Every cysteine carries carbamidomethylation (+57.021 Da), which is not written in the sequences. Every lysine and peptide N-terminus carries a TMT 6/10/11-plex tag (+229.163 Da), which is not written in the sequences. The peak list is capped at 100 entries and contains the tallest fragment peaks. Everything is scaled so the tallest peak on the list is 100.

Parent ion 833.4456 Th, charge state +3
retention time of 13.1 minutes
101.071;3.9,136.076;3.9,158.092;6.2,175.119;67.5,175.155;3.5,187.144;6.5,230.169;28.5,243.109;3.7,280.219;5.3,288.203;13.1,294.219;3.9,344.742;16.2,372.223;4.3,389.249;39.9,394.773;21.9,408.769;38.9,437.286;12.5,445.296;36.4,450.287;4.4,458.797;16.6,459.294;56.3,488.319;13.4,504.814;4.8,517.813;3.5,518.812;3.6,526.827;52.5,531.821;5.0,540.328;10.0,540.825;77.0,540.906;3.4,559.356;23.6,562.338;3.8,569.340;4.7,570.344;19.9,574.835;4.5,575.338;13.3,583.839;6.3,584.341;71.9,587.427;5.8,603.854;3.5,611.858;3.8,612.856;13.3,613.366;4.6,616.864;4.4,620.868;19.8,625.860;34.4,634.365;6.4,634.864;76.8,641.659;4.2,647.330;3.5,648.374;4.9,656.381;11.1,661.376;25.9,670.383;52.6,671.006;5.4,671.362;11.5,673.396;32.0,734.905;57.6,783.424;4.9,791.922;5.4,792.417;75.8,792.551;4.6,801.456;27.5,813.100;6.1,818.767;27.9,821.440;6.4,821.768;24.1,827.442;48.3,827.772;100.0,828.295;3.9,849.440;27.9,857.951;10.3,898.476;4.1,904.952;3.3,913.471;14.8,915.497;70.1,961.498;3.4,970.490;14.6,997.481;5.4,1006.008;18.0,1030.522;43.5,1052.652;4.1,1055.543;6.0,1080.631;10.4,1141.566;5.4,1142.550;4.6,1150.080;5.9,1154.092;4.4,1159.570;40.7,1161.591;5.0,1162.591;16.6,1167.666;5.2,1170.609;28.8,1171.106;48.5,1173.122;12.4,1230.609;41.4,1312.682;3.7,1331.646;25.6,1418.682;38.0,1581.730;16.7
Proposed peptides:
1. KTQTYSTAEDNQNAVTIR, 0.99
Modifications: only the fixed ones | Precursor mass error: -1.1 ppm | Backbone bonds with an ion: 17 of 17 | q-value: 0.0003 | Organism: Qipengyuania flava | Measured neutral mass: 2497.315 Da
Matched peaks:
- 175.119: y1+
- 288.203: y2+
- 389.249: y3+
- 488.319: y4+
- 559.356: y5+
- 673.396: y6+
- 801.456: y7+
- 915.497: y8+
- 1030.522: y9+
- 1159.570: y10+
- 1230.609: y11+
- 1331.646: y12+
- 1418.682: y13+
- 587.427: b1+
- 294.219: b1++
- 344.742: b2++
- 408.769: b3++
- 459.294: b4++
- 540.825: b5++
- 1167.666: b6+
- 584.341: b6++
- 634.864: b7++
- 670.383: b8++
- 734.905: b9++
- 792.417: b10++
- 849.440: b11++
- 913.471: b12++
- 970.490: b13++
- 1006.008: b14++
- 1055.543: b15++
- 158.092: y1-NH3+
- 372.223: y3-NH3+
- 898.476: y8-NH3+
- 1141.566: y10-H2O+
- 1142.550: y10-NH3+
- 450.287: b4-H2O++
- 531.821: b5-H2O++
- 575.338: b6-H2O++
- 625.860: b7-H2O++
- 661.376: b8-H2O++
- 904.952: b12-NH3++
- 1154.092: b17-NH3++
- 827.442: parent-H2O+++
- 827.772: parent-NH3+++
- 243.109: internal NQ
- 101.071: imm. Q
- 136.076: imm. Y
- 230.169: tag ion

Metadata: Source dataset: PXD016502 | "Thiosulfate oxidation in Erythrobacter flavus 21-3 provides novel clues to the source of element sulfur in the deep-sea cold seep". The material is from Qipengyuania flava. The study asks how the cold-seep bacterium Erythrobacter flavus 21-3, which lacks the Sox complex, oxidises thiosulfate and makes zero-valent sulfur. TMT proteomics compared cells grown in 2216E medium with or without 40 mM thiosulfate, harvested at 18 h and 36 h, in three biological replicates. Candidate genes were then tested with knockout mutants. Conditions of this sample: strain: 21-3; genome: CP032228; material: cells; genotype: wild type; medium: 2216E marine broth in artificial seawater. Digestion of the proteins employed trypsin. Spectra were recorded on Q Exactive Plus using HCD fragmentation.